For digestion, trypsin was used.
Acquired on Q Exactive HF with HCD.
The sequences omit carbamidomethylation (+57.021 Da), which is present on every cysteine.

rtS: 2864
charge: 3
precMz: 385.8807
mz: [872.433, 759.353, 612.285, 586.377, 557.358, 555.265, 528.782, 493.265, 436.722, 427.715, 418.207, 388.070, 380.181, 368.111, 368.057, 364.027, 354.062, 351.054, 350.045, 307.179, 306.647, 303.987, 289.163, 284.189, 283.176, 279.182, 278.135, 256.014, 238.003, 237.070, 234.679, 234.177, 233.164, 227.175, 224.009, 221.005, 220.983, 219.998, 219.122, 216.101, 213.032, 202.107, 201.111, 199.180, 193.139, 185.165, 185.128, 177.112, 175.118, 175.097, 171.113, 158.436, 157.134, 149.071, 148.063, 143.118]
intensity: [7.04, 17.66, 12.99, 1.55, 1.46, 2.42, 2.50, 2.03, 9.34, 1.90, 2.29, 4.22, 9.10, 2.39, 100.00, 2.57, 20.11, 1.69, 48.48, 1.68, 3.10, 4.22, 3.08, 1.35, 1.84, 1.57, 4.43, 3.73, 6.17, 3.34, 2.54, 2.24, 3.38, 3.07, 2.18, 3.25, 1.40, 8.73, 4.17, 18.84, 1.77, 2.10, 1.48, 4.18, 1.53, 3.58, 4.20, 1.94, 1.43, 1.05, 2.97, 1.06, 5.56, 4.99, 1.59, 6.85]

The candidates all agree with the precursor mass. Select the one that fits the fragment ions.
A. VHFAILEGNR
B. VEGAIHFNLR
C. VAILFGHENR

The answer is C. Count the b and y ions that match: 3 for A, 2 for B and 14 for C.

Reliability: 99%
Fragment ions: 143.118 a2 | 171.113 b2 | 175.118 y1 | 278.135 y4++ | 289.163 y2 | 306.647 y5++ | 380.181 y6++ | 418.207 y3 | 427.715 y7-H2O++ | 436.722 y7++ | 493.265 y8++ | 528.782 y9++ | 555.265 y4 | 612.285 y5 | 759.353 y6 | 872.433 y7